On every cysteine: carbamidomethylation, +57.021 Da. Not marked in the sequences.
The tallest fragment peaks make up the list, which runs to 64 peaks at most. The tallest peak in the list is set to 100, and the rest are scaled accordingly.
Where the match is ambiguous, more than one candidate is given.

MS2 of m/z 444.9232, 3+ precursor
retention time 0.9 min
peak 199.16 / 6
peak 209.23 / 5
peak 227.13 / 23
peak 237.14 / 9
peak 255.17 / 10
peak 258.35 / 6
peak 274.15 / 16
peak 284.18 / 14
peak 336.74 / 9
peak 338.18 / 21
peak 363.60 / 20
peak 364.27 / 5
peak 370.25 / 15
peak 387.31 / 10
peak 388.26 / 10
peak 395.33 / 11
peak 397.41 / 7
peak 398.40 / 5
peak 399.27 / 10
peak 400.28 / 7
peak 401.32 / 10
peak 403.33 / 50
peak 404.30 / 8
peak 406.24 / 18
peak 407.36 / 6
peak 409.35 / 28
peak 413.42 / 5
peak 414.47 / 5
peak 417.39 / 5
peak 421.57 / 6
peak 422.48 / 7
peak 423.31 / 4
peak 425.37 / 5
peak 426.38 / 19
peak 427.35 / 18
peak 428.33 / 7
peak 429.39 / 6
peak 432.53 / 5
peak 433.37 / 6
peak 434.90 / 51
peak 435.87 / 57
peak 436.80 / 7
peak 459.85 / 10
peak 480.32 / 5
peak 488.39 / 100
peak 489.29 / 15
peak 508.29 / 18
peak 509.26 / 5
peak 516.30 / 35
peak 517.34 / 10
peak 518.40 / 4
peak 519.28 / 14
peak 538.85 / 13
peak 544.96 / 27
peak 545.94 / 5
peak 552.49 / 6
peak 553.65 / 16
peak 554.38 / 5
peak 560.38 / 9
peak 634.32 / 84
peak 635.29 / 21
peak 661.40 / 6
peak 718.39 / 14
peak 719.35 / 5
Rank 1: LIAYVTGVQNVR
Probability: 99%
Precursor neutral mass: 1331.748 Da; Stretches of unproven order: A3-V5, Q9-N10, V11-R12
Annotation: 516.30 is y4 | 409.35 is b8^2+ | 227.13 is b2 | 274.15 is y2 | 553.65 is y10^2+ | 370.25 is y3-H2O | 718.39 is b7 | 387.31 is y7^2+ | 517.34 is y4 M+1 | 560.38 is b5 | 336.74 is y6^2+ | 199.16 is a2 | 661.40 is b6 | 209.23 is b2-H2O | 719.35 is b7 M+1

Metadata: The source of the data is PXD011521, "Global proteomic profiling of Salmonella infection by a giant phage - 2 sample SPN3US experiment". Enzyme used for proteolysis: trypsin. Instrument = LTQ Orbitrap Velos. Fragment m/z values are accurate only to about 0.5.